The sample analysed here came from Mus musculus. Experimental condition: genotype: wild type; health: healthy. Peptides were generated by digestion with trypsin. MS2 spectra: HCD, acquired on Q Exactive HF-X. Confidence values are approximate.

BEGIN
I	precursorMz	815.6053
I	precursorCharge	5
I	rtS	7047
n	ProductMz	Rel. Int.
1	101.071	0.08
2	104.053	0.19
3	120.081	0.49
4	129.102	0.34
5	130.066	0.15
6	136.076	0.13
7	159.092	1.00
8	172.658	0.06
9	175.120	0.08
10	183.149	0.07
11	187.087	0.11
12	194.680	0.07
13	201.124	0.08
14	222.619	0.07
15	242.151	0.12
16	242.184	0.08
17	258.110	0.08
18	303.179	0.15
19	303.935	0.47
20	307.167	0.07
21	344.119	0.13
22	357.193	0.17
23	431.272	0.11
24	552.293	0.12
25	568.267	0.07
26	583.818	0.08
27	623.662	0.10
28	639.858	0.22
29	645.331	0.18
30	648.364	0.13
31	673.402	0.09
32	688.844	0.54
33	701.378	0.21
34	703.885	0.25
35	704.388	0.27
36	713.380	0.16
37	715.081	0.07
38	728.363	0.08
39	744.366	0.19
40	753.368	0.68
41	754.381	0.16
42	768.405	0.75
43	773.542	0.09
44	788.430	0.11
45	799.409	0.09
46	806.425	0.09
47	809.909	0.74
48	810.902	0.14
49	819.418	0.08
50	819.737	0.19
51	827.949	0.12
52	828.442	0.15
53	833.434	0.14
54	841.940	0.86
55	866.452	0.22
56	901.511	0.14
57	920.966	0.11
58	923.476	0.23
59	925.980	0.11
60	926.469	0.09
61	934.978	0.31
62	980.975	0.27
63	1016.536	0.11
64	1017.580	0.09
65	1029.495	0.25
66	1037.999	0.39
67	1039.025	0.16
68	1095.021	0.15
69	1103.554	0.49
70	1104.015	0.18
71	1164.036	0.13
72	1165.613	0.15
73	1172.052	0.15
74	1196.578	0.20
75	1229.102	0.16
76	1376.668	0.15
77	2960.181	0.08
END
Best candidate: KIENISHLTELQEFWMNDNLLESWSDLDELKGAR - confident, 99%
Precursor mass error: +1.5 ppm
Intensity explained: 72%
Backbone bonds with an ion: 23 of 33
Organism: Mus musculus
Observed mass: 4072.990 Da
Order taken from the database: K1-I2, E3-E10, E29-L30, G32-A33
Explained peaks:
- 159.092: immonium W
- 841.940: b14^2+
- 768.405: b13^2+
- 809.909: y14^2+
- 753.368: y13^2+
- 688.844: y12^2+
- 1103.554: y10
- 120.081: immonium F
- 1037.999: y18^2+
- 934.978: b15^2+
- 704.388: b12^2+ iso1
- 980.975: y17^2+
- 703.885: b12^2+
- 1029.495: y18-17^2+
- 923.476: y16^2+
- 866.452: y15^2+
- 639.858: b11^2+
- 1196.578: y20^2+
- 104.053: immonium M
- 744.366: y13-18^2+
- 645.331: y11^2+
- 303.179: y3
- 1095.021: y19-17^2+
- 1165.613: b10
- 1172.052: b19^2+
- 1376.668: y12
- 901.511: y8
- 833.434: b14-17^2+
- 344.119: int. NDN
- 552.293: y10^2+
- 242.151: int. LQ
- 431.272: y4
- 788.430: y7
- 1016.536: y9
- 925.980: b15-18^2+
- 623.662: b15^3+
- 926.469: b15-17^2+
- 673.402: y6
- 258.110: int. QE
- 819.418: b20^3+
- 175.120: y1
- 242.184: b2
- 201.124: int. IS
- 101.071: immonium Q